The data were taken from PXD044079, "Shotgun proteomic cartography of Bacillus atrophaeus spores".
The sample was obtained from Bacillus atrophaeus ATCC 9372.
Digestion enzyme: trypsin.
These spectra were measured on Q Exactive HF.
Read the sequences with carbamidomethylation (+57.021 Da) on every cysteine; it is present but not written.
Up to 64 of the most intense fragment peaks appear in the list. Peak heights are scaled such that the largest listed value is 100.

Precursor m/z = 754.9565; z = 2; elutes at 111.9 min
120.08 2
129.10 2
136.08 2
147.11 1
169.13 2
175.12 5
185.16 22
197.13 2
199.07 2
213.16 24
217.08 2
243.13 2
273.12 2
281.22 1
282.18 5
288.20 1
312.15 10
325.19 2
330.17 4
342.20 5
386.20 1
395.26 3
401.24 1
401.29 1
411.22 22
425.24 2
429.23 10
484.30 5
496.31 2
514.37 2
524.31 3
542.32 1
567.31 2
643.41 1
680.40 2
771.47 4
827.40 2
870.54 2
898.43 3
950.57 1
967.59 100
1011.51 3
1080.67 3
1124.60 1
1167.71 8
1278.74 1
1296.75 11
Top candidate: VIESIPVQELLIR
Confidence: 99%
Mods: none; Error: +0.7 ppm; Matched intensity: 88%; Backbone bonds with an ion: 11 of 12; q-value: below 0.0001; Protein match: YugS (BATR1942_13485, A0ABN3ZC52); Protein's organism: Bacillus atrophaeus; Precursor neutral mass: 1507.898 Da; Stretches of unproven order: V1-I2
Identified fragments:
175.12: y(1)
288.20: y(2)
401.29: y(3)
514.37: y(4)
643.41: y(5)
771.47: y(6)
870.54: y(7)
967.59: y(8)
484.30: y(8)^2
1080.67: y(9)
1167.71: y(10)
1296.75: y(11)
213.16: b(2)
342.20: b(3)
429.23: b(4)
542.32: b(5)
950.57: y(8)-17
1278.74: y(11)-18
411.22: b(4)-18
524.31: b(5)-18
185.16: a(2)
401.24: a(4)
169.13: int(PV-28)
197.13: int(PV)
199.07: int(ES-18)
217.08: int(ES)
243.13: int(IE)
312.15: int(IES-18)
325.19: int(PVQ)
330.17: int(IES)
567.31: int(PVQEL)
Likely co-fragmented peptide: GSQLLIASMYDAIK/2 at m/z 755.40, with y(1) 147.11, b(3) 273.12, b(4) 386.20, y(7) 827.40, y(8) 898.43, y(9) 1011.51, y(10) 1124.60